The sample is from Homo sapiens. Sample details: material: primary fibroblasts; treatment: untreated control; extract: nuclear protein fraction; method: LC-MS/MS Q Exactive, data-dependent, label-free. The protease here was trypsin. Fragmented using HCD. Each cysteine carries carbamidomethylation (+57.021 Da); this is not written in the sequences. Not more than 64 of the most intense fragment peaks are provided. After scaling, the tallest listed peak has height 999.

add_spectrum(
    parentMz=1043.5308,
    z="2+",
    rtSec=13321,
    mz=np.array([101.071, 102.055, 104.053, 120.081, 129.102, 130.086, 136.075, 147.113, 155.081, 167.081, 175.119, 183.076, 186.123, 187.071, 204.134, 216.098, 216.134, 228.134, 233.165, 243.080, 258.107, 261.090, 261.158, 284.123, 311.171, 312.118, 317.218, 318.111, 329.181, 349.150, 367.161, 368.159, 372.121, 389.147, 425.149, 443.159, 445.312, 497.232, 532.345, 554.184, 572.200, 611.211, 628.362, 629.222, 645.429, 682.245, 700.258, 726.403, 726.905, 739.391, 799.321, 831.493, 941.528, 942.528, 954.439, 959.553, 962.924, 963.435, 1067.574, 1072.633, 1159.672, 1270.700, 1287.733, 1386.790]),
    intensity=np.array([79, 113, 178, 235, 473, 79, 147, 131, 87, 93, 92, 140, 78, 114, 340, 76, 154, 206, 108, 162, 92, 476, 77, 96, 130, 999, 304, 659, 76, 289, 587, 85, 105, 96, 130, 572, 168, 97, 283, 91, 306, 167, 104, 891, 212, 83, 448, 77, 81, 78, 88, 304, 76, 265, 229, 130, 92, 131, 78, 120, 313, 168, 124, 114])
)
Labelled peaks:
147.113,y1+
204.134,y2+
317.218,y3+
445.312,y4+
532.345,y5+
645.429,y6+
831.493,y8+
959.553,y9+
1072.633,y10+
1159.672,y11+
1287.733,y12+
1386.790,y13+
183.076,b2+
312.118,b3+
443.159,b4+
572.200,b5+
629.222,b6+
700.258,b7+
799.321,b8+
129.102,y1-H2O+
130.086,y1-NH3+
186.123,y2-H2O+
942.528,y9-NH3+
1270.700,y12-NH3+
425.149,b4-H2O+
611.211,b6-H2O+
682.245,b7-H2O+
155.081,a2+
284.123,a3+
187.071,int. EG
216.098,int. QS
216.134,int. SK
228.134,int. VQ
243.080,int. EM-H2O
258.107,int. EGA
261.090,int. EM
311.171,int. QSI-H2O
318.111,int. MEG
329.181,int. QSI
389.147,int. MEGA
101.071,imm Q
102.055,imm E
104.053,imm M
Potential peptides:
#1 [Gln->pyro-Glu]-QAEMEGAVQSIQGELSKLGK (prob. 99%)
Monoisotopic mass: 2085.0412 Da
Intensity explained: 78%
Bond coverage: 17 of 19